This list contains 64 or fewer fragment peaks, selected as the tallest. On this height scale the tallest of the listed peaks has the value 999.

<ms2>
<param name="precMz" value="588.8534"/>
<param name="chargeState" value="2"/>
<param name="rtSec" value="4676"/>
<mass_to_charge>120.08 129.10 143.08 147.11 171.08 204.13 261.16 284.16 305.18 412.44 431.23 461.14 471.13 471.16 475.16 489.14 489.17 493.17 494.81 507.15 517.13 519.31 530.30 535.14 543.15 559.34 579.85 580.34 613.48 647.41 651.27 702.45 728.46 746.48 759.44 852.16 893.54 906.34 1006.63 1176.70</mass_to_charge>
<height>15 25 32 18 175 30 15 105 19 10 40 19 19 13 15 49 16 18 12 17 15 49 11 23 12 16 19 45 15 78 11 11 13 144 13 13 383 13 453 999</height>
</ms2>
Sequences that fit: {"[Acetyl]-QIFVKTLTGK": "99%"}
Formula: C55H93N13O15 | Monoisotopic mass: 1175.6914 Da | Precursor error: +0.7 ppm | Order not fixed by the main ion series: none
Peak labels: 147.11: y1+ | 204.13: y2+ | 305.18: y3+ | 519.31: y5+ | 647.41: y6+ | 746.48: y7+ | 893.54: y8+ | 1006.63: y9+ | 171.08: b1+ | 284.16: b2+ | 431.23: b3+ | 530.30: b4+ | 759.44: b6+ | 129.10: y1-H2O+ | 728.46: y7-H2O+ | 494.81: y9-H2O++ | 143.08: a1+ | 579.85: precursor-H2O++ | 580.34: precursor-NH3++ | 1176.70: precursor+ | 261.16: IF internal | 120.08: immonium F

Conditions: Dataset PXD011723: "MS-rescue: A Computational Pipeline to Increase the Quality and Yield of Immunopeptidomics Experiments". The sample was prepared from Homo sapiens. Immunopeptidomics of the Jurkat T-cell leukemia line, in which HLA class I peptides were isolated after cell lysis with different detergents at concentrations above or below their critical micelle concentration. The data serve to test a computational pipeline that refines peptide-spectrum assignment using the HLA allele binding specificities of the cell line. Conditions of this sample: strain: Jurkat; material: cells; health: T-cell acute lymphoblastic leukemia; treatment: lysis with Triton X-100; dose: 0.113% (w/v); detergent concentration: high relative to critical micelle concentration; extract: HLA class I immunoprecipitation (W6/32); fraction: pooled odd fractions. These are peptides measured without any protease digest. The spectra were recorded on Orbitrap Fusion Lumos.